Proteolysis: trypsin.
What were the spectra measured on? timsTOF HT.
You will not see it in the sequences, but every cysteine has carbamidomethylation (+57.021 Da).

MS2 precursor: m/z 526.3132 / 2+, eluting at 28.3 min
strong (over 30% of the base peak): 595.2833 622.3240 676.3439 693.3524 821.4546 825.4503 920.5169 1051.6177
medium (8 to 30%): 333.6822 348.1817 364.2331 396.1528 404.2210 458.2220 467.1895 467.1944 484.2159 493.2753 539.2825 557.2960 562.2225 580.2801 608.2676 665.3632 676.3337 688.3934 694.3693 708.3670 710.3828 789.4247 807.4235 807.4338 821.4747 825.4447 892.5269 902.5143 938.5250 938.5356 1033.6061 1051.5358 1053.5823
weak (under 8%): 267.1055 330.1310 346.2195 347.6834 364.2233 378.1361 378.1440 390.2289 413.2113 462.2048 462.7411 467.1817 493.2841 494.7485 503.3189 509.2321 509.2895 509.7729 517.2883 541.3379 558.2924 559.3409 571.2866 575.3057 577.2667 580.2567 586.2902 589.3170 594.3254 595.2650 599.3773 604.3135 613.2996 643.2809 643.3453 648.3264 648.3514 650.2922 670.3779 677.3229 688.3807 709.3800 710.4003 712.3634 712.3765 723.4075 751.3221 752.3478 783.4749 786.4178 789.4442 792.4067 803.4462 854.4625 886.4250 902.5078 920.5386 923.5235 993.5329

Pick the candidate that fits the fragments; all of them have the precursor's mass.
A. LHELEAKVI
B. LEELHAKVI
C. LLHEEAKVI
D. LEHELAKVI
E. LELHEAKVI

(C)
Per candidate, the matched b and y ions number 7 for A, 5 for B, 10 for C, 6 for D and 7 for E.

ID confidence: 0.99
Fragment ions: 559.3409 [y5], 688.3934 [y6], 825.4447 [y7], 938.5356 [y8], 364.2331 [b3], 493.2753 [b4], 622.3240 [b5], 693.3524 [b6], 821.4546 [b7], 920.5169 [b8], 541.3379 [y5-H2O], 670.3779 [y6-H2O], 807.4338 [y7-H2O], 404.2210 [y7-H2O++], 346.2195 [b3-H2O], 604.3135 [b5-H2O], 803.4462 [b7-H2O], 902.5078 [b8-H2O], 594.3254 [a5], 665.3632 [a6], 892.5269 [a8], 1051.6177 [precursor], 330.1310 [int. EEA], 396.1528 [int. HEE], 458.2220 [int. EEAK], 467.1895 [int. HEEA], 509.2321 [int. LHEE]